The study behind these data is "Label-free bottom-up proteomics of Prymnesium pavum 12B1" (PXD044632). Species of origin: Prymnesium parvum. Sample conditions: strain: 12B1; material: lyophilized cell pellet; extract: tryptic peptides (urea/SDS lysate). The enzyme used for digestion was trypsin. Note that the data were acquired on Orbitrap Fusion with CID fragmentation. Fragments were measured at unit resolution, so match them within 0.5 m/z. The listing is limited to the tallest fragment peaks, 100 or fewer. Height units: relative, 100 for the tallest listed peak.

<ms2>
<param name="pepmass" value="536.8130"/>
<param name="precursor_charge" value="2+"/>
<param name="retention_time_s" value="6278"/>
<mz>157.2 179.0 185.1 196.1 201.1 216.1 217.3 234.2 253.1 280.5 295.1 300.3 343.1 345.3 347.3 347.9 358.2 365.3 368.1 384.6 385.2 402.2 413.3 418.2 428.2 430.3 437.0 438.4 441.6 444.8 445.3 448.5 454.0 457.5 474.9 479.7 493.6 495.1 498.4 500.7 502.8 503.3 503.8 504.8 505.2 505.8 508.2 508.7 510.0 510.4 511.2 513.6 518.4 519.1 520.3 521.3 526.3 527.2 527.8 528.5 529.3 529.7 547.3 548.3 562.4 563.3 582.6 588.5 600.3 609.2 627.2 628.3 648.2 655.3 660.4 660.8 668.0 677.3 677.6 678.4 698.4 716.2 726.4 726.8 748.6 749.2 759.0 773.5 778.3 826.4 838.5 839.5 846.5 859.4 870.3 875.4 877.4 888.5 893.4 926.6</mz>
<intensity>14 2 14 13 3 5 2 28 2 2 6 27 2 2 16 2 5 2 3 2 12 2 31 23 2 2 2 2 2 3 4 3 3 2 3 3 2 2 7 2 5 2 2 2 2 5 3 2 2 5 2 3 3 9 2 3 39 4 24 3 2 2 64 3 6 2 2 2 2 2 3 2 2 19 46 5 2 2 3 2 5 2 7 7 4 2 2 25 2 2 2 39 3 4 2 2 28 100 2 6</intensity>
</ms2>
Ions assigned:
y8	888.5
y5	547.3
y6	660.4
b8	839.5
b5	526.3
b4	413.3
y2	234.2
b3	300.3
y7	773.5
precursor-H2O++	527.8
y4	418.2
b6	655.3
y3	347.3
a2	157.2
b2	185.1
a4	385.2
b7	726.4
a5	498.4
b9	926.6
y2-H2O	216.1
b5 isotope	527.2
y5 isotope	548.3
First choice: ALDLLEALSK
Confidence in the match: secure
Modified residues: none; Molecular formula: C48H85N11O16; Monoisotopic mass: 1071.6176 Da; Precursor error: -5.7 ppm; Bonds covered: 8 of 9; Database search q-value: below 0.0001; Observed mass: 1071.611 Da; Order not fixed by the main ion series: A1-L2